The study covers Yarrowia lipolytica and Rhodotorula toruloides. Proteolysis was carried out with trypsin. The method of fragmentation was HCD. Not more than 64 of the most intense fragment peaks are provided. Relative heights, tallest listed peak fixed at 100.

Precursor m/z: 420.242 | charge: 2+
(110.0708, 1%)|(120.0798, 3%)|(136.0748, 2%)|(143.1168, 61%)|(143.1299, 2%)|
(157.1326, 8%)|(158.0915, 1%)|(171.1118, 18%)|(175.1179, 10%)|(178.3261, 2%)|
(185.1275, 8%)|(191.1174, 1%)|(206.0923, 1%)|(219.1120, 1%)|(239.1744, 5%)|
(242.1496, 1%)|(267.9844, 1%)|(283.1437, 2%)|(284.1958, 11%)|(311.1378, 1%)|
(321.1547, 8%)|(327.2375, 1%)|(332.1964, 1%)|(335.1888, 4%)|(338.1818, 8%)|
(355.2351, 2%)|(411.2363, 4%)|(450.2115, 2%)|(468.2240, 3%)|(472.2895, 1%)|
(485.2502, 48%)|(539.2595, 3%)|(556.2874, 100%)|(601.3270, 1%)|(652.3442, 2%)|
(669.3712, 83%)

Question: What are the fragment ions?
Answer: y1 175.1179 | y2 338.1818 | y3 485.2502 | y4 556.2874 | y5 669.3712 | y5++ 335.1888 | b2 171.1118 | b3 284.1958 | b4 355.2351 | y1-NH3 158.0915 | y2-NH3 321.1547 | y3-NH3 468.2240 | y4-NH3 539.2595 | y5-NH3 652.3442 | a2 143.1168 | a4 327.2375 | precursor-H2O++ 411.2363 | int. LA-CO 157.1326 | int. LA 185.1275 | int. AF-CO 191.1174 | int. AF 219.1120 | int. FY-CO 283.1437 | int. FY 311.1378 | int. LAF 332.1964 | imm(F) 120.0798 | imm(Y) 136.0748

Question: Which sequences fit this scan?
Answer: GLLAFYR
Confidence: almost certain

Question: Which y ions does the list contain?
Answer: y1, y2, y3, y4 and y5.

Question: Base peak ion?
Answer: The ion y4 accounts for m/z 556.2874: the last 4 residues (AFYR), charge 1+.

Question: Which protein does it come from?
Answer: SDA1 domain protein (Rt10032_c05g2328, A0A511KD61, Rhodotorula toruloides), residues 553 to 559; the same sequence is also encoded elsewhere (other genes: 2).

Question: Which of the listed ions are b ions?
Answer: b2, b3 and b4.